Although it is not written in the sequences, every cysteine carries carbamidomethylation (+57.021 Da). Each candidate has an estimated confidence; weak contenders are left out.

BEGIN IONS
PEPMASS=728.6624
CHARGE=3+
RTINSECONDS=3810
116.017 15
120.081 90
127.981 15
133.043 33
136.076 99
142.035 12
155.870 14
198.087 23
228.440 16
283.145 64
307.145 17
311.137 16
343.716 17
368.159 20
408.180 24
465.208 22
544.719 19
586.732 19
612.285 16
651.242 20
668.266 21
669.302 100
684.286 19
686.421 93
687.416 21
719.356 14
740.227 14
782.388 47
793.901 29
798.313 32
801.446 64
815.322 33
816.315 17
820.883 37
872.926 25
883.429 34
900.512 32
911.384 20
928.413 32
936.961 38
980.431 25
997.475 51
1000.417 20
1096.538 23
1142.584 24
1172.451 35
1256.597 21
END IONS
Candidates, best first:
* QHNCQFLCVNTLGGFTCK (tentative)
* QHNCQFLCVNTIGGFTCK (tentative)
Matched peaks (top candidate): immonium F 120.081, immonium C(cam) 133.043, y2+ 307.145, b8++ 544.719, y5+ 612.285, b5-NH3+ 651.242, b5+ 668.266, y6+ 669.302, y7+ 782.388, b6-NH3+ 798.313, b6+ 815.322, y8+ 883.429, b7-NH3+ 911.384, b7+ 928.413, y9-NH3+ 980.431, y9+ 997.475, y10+ 1096.538, y11+ 1256.597

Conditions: Sample origin: Rattus norvegicus. Conditions of this sample: material: decellularized polycaprolactone fiber reinforced biotube. Digestion of the proteins employed trypsin. The instrument was Orbitrap Fusion, and the fragmentation method was HCD.